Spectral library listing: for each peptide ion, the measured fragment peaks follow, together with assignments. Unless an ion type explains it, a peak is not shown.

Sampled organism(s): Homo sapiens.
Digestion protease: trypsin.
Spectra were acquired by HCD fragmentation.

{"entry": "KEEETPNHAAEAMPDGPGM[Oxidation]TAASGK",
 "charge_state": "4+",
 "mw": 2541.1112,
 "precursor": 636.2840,
 "ms2": {"110.071": [4, "imm H"],"129.102": [14, "y1-H2O"],"147.113": [4, "y1"],"155.081": [5, "int(GP)"],"185.092": [5, "b3-H2O++"],"204.134": [11, "y2"],"213.087": [19, "int(PD)"],"270.108": [20, "int(PDG)"],"272.124": [5, "int(AAE)"],"291.166": [19, "y3"],"362.203": [14, "y4"],"386.203": [7, "y9-CH4SO++"],"409.195": [4, "y9-H2O++"],"418.202": [40, "y9++"],"433.240": [16, "y5"],"446.712": [19, "y10++"],"483.219": [11, "b8++"],"518.738": [16, "b9++"],"520.753": [4, "y12-CH4SO++"],"534.288": [29, "y6"],"543.747": [22, "y12-H2O++"],"552.753": [28, "y12++"],"554.257": [16, "b10++"],"610.268": [5, "y19+++"],"617.326": [4, "y7-CH4SO"],"618.777": [36, "b11++"],"645.292": [9, "b12-H2O++"],"645.788": [12, "b12-NH3++"],"654.296": [100, "b12++"],"674.348": [14, "y8-CH4SO"],"681.324": [11, "y7"],"710.811": [8, "b13-H2O++"],"719.815": [52, "b13++"],"738.343": [26, "y8"],"771.399": [7, "y9-CH4SO"],"825.856": [5, "b15++"],"835.396": [15, "y9"],"845.362": [4, "b16-H2O++"],"845.860": [5, "b16-NH3++"],"854.366": [11, "b16++"],"892.417": [11, "y10"],"922.398": [9, "b18-H2O++"],"1007.445": [8, "y11"],"1086.485": [6, "y12-H2O"],"1104.497": [6, "y12"],"1438.621": [5, "b13"]}}
Confidence: 0.99

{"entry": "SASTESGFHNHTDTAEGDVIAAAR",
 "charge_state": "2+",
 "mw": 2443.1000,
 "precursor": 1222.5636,
 "ms2": {"158.092": [7, "y1-NH3"],"159.076": [9, "b2"],"175.119": [47, "y1"],"246.108": [6, "b3"],"246.156": [21, "y2"],"252.110": [17, "int(HN)"],"317.193": [24, "y3"],"329.147": [5, "b4-H2O"],"388.230": [39, "y4"],"429.187": [9, "int(SGFH)"],"458.189": [7, "b5-H2O"],"501.314": [18, "y5"],"600.383": [100, "y6"],"602.244": [12, "b7-H2O"],"749.310": [8, "b8-H2O"],"772.430": [41, "y8"],"830.397": [7, "y16-H2O++"],"839.401": [17, "y16++"],"876.386": [21, "a9"],"886.369": [8, "b9-H2O"],"901.472": [14, "y9"],"904.380": [32, "b9"],"912.940": [7, "y17++"],"922.871": [13, "b18++"],"972.514": [18, "y10"],"984.960": [7, "y19++"],"990.423": [7, "a10"],"1018.424": [32, "b10"],"1073.560": [65, "y11"],"1155.485": [14, "b11"],"1188.588": [28, "y12"],"1213.546": [11, "parent-H2O++"],"1214.054": [38, "parent-NH3++"],"1256.533": [9, "b12"],"1271.628": [8, "y13-H2O"],"1289.632": [70, "y13"],"1353.540": [6, "b13-H2O"],"1371.558": [22, "b13"],"1408.690": [11, "y14-H2O"],"1426.693": [66, "y14"],"1523.716": [15, "y15-NH3"],"1540.737": [48, "y15"],"1543.639": [6, "b15"],"1672.688": [8, "b16"],"1677.799": [12, "y16"],"1844.746": [8, "b18"]}}
Confidence: 0.99

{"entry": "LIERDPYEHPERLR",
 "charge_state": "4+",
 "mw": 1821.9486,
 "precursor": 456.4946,
 "ms2": {"102.055": [11, "imm E"],"110.072": [100, "imm H"],"112.087": [8, "imm R-NH3"],"136.076": [31, "imm Y"],"158.092": [10, "y1-NH3"],"175.119": [58, "y1"],"199.180": [25, "a2"],"227.102": [6, "int(PE)"],"227.174": [5, "b2"],"267.107": [5, "int(EH)"],"288.204": [5, "y2"],"335.704": [16, "y5++"],"395.717": [6, "y6-NH3++"],"401.175": [8, "int(ERD)"],"404.232": [28, "y6++"],"532.933": [10, "y12+++"],"550.282": [8, "y8++"],"570.629": [24, "y13+++"],"570.961": [33, "y13+++ isotope"],"590.295": [6, "y9-NH3++"],"598.814": [40, "y9++"],"653.373": [21, "y5-NH3"],"670.397": [18, "y5"]}}
Confidence: 0.99

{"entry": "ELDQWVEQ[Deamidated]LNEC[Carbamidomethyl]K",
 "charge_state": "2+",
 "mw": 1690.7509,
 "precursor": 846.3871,
 "ms2": {"101.072": [28, "imm Q"],"102.056": [28, "a1"],"129.104": [81, "y1-H2O"],"130.087": [42, "y1-NH3"],"133.044": [59, "imm C(cam)"],"147.114": [82, "y1"],"159.093": [40, "imm W"],"215.140": [95, "a2"],"225.125": [45, "b2-H2O"],"243.135": [17, "b2"],"307.145": [61, "y2"],"340.152": [55, "b3-H2O"],"357.180": [36, "int(LDQ)"],"418.175": [15, "y3-H2O"],"468.209": [18, "b4-H2O"],"533.207": [15, "y4-NH3"],"550.229": [56, "y4"],"654.292": [42, "b5-H2O"],"663.313": [37, "y5"],"672.301": [16, "b5"],"792.359": [38, "y6"],"921.402": [100, "y7"],"1020.473": [97, "y8"],"1206.555": [53, "y9"]}}
Confidence: 0.99